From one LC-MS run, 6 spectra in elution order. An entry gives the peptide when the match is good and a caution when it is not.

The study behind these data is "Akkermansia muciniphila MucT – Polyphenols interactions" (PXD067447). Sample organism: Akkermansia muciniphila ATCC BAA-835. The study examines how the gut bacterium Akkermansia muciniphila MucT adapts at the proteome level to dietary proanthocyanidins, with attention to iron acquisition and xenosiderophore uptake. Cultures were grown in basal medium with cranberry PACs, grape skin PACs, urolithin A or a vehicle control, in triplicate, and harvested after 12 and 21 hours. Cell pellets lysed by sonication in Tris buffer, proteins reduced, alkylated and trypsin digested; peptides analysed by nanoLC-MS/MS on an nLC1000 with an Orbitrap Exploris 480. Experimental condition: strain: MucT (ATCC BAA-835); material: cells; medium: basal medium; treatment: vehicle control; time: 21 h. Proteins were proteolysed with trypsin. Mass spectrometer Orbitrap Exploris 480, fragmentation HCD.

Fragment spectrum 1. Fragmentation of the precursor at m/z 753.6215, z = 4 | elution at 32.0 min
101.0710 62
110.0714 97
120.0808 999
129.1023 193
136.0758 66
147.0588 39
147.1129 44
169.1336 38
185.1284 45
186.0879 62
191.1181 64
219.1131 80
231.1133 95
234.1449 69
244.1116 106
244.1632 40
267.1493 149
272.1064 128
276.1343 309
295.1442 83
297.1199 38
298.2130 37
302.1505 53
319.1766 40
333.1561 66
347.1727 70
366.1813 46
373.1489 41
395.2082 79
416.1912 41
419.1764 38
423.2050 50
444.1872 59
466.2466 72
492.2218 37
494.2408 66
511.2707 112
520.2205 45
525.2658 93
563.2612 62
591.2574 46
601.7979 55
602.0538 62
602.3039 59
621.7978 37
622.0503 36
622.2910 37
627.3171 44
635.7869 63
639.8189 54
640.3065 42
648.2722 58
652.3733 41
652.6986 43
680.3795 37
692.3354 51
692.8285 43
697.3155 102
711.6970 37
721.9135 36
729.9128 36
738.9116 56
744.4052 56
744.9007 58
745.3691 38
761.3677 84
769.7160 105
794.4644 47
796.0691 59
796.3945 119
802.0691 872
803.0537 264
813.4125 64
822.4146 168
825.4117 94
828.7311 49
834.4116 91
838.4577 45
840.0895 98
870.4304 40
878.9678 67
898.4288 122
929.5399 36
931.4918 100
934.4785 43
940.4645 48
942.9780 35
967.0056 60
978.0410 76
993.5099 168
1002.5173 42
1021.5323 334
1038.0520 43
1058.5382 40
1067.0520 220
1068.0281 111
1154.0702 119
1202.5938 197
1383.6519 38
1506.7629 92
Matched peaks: nothing assigned
Best match: unassigned

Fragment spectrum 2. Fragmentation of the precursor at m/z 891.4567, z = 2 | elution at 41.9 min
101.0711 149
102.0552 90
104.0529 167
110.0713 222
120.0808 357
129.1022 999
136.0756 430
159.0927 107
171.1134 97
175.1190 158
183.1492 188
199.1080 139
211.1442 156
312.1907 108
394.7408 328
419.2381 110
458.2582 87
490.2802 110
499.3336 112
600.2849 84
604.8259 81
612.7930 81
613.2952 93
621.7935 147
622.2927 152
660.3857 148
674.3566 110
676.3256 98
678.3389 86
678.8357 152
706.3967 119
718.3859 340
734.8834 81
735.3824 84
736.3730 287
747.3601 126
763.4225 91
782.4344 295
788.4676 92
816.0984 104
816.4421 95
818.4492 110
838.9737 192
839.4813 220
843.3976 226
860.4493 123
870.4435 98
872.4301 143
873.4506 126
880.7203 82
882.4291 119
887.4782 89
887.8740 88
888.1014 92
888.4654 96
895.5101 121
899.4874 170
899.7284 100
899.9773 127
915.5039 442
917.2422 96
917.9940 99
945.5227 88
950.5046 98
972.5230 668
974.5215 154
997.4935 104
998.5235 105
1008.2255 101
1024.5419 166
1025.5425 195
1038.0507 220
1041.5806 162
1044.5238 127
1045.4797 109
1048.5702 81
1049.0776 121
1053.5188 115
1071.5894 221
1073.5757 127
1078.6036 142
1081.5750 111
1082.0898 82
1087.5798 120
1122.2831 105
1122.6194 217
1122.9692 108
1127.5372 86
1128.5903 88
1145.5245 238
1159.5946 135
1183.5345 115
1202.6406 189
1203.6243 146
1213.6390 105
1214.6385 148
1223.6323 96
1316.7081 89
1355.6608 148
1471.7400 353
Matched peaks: nothing assigned
Best match: unassigned
A peptide near this m/z would explain some peaks: NFRLPEDGDTPIIMVGPGTGIAPFR/3 at m/z 890.80, with 175.1190: y1, 419.2381: y3, 490.2802: y4, 660.3857: y6, 818.4492: y8, 872.4301: b7, 915.5039: y9, 972.5230: y10, 1071.5894: y11, 1145.5245: b10, 1202.6406: y12, 1355.6608: b12

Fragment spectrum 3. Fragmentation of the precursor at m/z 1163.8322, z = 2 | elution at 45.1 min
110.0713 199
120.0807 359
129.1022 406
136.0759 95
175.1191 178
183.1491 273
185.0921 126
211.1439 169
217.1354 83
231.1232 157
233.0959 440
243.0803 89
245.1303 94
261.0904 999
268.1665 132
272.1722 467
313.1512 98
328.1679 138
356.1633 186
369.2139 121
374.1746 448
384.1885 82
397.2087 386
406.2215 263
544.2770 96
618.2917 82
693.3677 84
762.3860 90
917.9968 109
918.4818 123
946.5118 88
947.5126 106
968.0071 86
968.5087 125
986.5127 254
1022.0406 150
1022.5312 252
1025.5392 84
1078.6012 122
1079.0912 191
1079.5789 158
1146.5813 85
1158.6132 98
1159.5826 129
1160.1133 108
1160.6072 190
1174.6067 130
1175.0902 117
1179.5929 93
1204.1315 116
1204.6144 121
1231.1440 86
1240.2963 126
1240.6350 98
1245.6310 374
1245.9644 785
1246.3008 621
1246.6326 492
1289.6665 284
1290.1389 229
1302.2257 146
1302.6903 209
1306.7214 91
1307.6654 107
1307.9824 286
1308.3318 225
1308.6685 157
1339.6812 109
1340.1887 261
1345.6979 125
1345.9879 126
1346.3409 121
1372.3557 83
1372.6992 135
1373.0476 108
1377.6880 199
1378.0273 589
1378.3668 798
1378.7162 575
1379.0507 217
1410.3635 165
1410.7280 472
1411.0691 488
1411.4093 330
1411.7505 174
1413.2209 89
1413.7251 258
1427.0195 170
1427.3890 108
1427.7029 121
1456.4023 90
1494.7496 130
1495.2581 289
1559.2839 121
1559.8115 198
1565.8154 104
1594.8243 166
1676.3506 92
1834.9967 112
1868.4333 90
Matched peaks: nothing assigned
Best match: not identified

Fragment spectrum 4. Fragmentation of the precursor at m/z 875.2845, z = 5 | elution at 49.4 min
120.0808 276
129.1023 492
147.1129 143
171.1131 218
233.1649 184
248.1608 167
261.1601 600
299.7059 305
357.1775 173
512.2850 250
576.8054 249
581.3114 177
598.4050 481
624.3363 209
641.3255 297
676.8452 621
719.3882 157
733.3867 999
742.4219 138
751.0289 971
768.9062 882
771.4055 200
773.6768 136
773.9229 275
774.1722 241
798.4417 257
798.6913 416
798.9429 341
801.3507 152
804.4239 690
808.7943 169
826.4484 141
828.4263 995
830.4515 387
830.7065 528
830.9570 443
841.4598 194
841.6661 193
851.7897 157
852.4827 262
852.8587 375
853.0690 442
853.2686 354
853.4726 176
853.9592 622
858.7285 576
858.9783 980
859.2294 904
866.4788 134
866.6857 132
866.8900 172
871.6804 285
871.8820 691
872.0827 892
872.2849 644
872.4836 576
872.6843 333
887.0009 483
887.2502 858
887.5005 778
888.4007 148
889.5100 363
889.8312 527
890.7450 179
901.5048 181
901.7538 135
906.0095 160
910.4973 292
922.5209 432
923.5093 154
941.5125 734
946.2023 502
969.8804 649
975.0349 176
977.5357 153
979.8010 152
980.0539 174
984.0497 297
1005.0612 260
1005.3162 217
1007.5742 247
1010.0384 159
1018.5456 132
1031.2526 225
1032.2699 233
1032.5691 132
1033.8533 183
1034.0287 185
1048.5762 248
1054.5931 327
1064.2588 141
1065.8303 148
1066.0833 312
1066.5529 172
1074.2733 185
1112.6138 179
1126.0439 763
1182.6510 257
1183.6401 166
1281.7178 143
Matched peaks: nothing assigned
Best match: unknown

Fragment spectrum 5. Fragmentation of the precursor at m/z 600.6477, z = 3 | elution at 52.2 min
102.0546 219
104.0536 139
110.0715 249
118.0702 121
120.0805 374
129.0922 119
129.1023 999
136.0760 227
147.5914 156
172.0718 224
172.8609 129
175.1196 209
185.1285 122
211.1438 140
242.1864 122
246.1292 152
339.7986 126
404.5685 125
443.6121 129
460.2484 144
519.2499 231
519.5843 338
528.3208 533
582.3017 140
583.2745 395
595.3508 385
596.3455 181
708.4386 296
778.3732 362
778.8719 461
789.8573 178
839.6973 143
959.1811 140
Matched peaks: nothing assigned
Best match: none found

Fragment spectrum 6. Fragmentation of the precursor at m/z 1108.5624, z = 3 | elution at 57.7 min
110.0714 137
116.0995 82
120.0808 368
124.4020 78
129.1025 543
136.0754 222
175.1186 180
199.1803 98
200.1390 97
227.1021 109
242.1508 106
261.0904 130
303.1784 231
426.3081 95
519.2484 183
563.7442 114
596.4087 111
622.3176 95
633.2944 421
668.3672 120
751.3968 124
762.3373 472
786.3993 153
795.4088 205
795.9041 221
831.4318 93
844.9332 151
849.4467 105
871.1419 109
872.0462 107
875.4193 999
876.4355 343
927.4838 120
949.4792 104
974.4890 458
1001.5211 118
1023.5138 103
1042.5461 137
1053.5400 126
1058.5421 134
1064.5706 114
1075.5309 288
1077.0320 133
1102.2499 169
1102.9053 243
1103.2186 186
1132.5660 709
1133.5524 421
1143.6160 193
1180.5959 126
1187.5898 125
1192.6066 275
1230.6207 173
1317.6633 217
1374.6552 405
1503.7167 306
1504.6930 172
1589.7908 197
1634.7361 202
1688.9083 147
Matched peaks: nothing assigned
Best match: no peptide assigned
A peptide near this m/z would explain some peaks: AKILGIDLGTTNSCMAVMEGGQGTVLENSEGAR/3 at m/z 1108.22, with 175.1186: y1, 200.1390: b2, 303.1784: y3, 426.3081: b4, 519.2484: y5, 596.4087: b6, 633.2944: y6, 762.3373: y7, 875.4193: y8, 974.4890: y9, 1075.5309: y10, 1132.5660: y11, 1374.6552: y14, 1634.7361: y16